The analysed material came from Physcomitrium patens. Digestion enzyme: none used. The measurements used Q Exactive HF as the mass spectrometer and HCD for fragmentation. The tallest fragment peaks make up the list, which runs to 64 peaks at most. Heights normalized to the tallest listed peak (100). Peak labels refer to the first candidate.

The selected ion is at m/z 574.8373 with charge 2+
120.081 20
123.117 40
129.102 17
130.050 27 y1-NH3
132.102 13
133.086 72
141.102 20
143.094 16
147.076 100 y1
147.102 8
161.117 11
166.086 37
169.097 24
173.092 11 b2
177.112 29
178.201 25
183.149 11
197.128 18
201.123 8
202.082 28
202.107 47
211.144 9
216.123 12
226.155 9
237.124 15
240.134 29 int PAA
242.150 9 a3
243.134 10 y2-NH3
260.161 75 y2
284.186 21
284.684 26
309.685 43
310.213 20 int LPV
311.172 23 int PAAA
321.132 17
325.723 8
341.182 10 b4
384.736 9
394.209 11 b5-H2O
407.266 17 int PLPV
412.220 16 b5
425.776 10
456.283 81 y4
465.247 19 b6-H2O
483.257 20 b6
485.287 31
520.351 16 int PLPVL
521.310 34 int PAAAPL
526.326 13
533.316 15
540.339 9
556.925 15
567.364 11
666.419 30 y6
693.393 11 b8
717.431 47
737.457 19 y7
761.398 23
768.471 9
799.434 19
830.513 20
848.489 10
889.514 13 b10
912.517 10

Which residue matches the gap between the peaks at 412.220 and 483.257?
The spacing comes out at 71.037. That corresponds to alanine (A), residue mass 71.037.

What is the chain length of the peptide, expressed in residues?
The peptide is 12 residues long.

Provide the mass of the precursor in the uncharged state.
That works out to 1147.660 Da: (m/z − 1.00728) × 2.

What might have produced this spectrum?
ATPAAAPLPVLQ
Match confidence: secure

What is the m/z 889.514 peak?
At m/z 889.514 the ion is b10, which denotes the first 10 residues (ATPAAAPLPV), charge 1+.

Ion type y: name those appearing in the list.
y1, y2, y4, y6 and y7.

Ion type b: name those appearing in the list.
b2, b4, b5, b6, b8 and b10.